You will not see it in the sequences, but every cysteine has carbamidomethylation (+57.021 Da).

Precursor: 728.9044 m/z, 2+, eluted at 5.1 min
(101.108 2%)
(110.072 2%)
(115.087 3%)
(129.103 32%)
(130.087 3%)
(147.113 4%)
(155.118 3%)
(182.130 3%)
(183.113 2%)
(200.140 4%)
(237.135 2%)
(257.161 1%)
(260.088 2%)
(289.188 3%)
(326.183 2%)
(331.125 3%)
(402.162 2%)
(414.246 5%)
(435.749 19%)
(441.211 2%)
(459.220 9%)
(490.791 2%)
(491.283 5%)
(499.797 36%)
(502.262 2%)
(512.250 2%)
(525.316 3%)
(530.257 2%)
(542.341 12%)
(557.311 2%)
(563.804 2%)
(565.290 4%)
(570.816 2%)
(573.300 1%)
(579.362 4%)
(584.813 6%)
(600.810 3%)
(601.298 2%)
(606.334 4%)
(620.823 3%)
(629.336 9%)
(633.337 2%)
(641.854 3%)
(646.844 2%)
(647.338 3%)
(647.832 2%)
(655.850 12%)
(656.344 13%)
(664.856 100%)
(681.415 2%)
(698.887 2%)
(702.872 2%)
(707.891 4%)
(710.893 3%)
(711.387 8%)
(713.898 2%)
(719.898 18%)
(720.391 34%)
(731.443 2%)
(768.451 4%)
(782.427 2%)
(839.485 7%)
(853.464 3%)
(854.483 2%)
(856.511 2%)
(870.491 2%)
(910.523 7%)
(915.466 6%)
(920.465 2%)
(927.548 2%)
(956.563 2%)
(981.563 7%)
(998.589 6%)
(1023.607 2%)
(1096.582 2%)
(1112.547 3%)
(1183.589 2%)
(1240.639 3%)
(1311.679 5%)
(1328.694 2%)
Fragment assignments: y1 (147.113), y3 (289.188), y5 (542.341), y8 (856.511), y9 (927.548), y10 (998.589), y10++ (499.797), y11++ (557.311), y13++ (629.336), y14 (1328.694), y14++ (664.856), b2 (200.140), b3 (257.161), b5 (459.220), b6 (530.257), b7 (601.298), b10 (915.466), b12++ (584.813), b14++ (655.850), y1-H2O (129.103), y1-NH3 (130.087), y5-NH3 (525.316), y6-NH3 (681.415), y7-NH3 (768.451), y8-NH3 (839.485), y9-NH3 (910.523), y10-NH3 (981.563), y10-H2O++ (490.791), y10-NH3++ (491.283), y11-NH3 (1096.582), y13-NH3 (1240.639), y13-NH3++ (620.823), y14-NH3 (1311.679), y14-NH3++ (656.344), b2-H2O (182.130), b2-NH3 (183.113), b4-H2O (326.183), b5-H2O (441.211), b6-H2O (512.250), b14-H2O++ (646.844), b14-NH3++ (647.338), a1 (101.108), a6 (502.262), a7 (573.300), precursor-H2O++ (719.898), precursor-NH3++ (720.391), int. GSD (260.088), int. AGSD (331.125)
First choice: KAGSDAAASRPRAAK
Probability: 99%
Molecular formula: C59H105N23O20; Calculated monoisotopic mass: 1455.7906 Da; Error: +2.5 ppm; Protein match: Large ribosomal subunit protein eL6 (Rpl6, P47911); Species: Mus musculus; Order taken from the database: A8-R10, P11-R12

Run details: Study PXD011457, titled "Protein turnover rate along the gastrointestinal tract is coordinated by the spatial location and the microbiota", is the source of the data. Organism: Mus musculus. Sample details: fraction: SAX fraction pH 11. Digestion enzyme: trypsin. The fragmentation method was HCD.